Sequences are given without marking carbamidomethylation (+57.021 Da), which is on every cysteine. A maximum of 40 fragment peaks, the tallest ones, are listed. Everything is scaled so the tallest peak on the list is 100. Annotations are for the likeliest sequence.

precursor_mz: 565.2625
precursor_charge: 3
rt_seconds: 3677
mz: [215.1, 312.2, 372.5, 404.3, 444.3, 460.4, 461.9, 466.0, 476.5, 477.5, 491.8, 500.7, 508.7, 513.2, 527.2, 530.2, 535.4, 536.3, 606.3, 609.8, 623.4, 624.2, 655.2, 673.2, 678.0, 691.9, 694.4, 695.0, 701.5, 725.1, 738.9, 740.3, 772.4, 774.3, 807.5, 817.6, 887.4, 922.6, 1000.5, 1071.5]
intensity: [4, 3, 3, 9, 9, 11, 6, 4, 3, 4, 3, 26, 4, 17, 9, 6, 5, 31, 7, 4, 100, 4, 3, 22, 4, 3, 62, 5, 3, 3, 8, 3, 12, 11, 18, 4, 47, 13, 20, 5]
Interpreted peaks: 460.4 (y4); 623.4 (y5); 312.2 (y5++); 694.4 (y6); 807.5 (y7); 404.3 (y7++); 922.6 (y8); 461.9 (y8++); 701.5 (y12++); 513.2 (b4); 673.2 (b5); 772.4 (b6); 887.4 (b7); 444.3 (b7++); 1000.5 (b8); 500.7 (b8++); 1071.5 (b9); 536.3 (b9++); 738.9 (b12++); 774.3 (b13++); 606.3 (y5-NH3); 491.8 (b8-H2O++); 527.2 (b9-H2O++); 624.2 (y5 13C)
Match: YEGYCVDLAYEIAK
Match probability: 0.99
Molecular formula: C77H112N16O25S | Precursor error: -2.9 ppm | Bonds covered: 10 of 13 | Neutral mass: 1692.766 Da | Order not fixed by the main ion series: Y1-E2, G3-Y4, E11-I12

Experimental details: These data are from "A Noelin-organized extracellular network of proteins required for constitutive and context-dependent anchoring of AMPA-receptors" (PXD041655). Species listed for the study: Mus musculus and Rattus norvegicus. Sample details: method: Orbitrap Elite, nanoLC-MS/MS, CID top-10, positive; genotype: Noelin-1/2/3 triple knockout; treatment: affinity purification with anti-GluA1-4 antibody mix. The sample was digested using trypsin. MS2 fragmentation method: CID. MS2 resolution: low (0.5 m/z tolerance).